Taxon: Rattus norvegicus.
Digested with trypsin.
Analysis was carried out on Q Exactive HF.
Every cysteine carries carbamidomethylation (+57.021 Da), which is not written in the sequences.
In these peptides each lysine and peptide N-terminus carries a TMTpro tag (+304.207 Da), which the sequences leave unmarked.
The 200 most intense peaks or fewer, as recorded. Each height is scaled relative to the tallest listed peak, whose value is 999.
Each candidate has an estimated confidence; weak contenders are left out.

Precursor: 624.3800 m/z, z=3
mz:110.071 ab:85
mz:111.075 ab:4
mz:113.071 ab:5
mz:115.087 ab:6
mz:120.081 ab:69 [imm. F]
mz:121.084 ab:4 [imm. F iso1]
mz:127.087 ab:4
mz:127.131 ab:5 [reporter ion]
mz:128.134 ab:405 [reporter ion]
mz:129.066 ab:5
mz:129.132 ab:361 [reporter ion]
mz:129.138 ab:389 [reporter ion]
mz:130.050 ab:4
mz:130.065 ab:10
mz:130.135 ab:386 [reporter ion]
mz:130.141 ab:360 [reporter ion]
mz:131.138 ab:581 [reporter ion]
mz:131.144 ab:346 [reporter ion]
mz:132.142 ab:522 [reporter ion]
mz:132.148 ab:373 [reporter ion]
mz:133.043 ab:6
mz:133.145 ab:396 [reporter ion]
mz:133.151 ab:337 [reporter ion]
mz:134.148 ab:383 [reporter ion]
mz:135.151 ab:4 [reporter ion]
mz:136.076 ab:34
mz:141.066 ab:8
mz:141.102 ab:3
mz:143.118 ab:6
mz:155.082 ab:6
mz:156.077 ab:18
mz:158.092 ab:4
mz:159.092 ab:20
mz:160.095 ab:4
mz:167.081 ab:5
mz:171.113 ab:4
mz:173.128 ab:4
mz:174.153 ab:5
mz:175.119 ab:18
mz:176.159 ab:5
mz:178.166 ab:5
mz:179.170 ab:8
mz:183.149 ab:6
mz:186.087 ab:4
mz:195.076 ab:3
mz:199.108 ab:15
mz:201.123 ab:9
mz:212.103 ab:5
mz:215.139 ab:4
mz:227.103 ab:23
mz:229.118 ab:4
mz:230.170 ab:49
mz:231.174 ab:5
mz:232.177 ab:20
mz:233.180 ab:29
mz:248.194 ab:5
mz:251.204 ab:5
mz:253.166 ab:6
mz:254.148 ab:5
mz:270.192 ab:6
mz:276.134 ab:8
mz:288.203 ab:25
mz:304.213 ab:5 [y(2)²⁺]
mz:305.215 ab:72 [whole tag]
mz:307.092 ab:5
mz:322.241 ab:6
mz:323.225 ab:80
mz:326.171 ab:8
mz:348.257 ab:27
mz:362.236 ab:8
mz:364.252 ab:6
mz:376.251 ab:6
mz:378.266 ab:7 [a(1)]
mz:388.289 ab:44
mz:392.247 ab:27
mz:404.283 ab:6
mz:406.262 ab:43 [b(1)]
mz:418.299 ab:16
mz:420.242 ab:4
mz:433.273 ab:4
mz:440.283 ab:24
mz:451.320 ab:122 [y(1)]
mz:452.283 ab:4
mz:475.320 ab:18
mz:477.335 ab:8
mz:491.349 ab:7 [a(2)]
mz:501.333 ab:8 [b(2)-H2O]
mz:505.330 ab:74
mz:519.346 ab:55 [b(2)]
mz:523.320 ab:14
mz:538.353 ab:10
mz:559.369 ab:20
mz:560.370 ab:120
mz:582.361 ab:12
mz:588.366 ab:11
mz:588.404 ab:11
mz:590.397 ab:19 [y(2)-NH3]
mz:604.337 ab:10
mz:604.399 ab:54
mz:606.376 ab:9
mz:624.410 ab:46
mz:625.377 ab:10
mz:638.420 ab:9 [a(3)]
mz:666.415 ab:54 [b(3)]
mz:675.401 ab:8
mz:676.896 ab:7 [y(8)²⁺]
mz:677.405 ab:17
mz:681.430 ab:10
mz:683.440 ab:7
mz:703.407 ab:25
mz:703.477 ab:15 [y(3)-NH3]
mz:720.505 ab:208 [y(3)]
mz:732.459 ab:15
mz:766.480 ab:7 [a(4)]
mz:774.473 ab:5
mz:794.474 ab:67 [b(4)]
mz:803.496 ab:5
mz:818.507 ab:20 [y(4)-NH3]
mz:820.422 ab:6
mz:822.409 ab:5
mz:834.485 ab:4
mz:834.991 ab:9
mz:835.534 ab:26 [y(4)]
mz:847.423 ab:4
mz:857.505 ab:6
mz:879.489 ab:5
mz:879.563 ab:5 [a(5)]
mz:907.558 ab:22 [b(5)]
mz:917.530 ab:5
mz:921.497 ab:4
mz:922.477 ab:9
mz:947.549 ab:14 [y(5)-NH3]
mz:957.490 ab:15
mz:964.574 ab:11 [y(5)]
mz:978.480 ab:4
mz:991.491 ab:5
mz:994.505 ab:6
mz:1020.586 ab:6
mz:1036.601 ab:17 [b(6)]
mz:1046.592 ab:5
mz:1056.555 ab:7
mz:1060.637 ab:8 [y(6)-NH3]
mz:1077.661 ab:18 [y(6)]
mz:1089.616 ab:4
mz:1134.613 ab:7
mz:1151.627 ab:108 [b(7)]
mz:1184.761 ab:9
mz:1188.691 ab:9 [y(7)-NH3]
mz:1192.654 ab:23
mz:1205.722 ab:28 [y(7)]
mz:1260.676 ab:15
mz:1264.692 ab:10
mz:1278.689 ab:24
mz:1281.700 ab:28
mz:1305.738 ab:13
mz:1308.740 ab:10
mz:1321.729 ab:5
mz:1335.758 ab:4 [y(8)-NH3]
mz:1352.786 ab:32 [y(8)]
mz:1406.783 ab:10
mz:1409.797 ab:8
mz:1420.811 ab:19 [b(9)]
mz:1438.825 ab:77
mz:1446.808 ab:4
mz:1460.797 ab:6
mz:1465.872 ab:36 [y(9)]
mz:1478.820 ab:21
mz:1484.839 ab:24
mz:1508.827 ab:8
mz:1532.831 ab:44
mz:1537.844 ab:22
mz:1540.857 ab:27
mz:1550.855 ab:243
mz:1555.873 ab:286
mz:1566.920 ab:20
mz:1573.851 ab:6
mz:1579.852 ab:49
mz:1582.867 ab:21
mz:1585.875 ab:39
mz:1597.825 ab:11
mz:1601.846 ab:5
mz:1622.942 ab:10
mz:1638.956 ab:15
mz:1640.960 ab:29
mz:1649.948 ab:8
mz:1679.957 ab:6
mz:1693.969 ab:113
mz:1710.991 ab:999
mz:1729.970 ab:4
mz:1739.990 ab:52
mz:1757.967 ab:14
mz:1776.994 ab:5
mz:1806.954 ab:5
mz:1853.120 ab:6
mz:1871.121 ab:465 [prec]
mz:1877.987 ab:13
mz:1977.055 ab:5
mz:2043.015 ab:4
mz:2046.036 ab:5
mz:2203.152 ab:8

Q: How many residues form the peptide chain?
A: 10 residues long.

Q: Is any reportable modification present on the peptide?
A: No, nothing to report.

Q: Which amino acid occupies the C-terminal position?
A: The residue is lysine (K).

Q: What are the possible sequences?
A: TLFQLEDLRK, 0.99

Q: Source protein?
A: Unconventional myosin-Ib (Myo1b, Q05096), residues 692 to 701.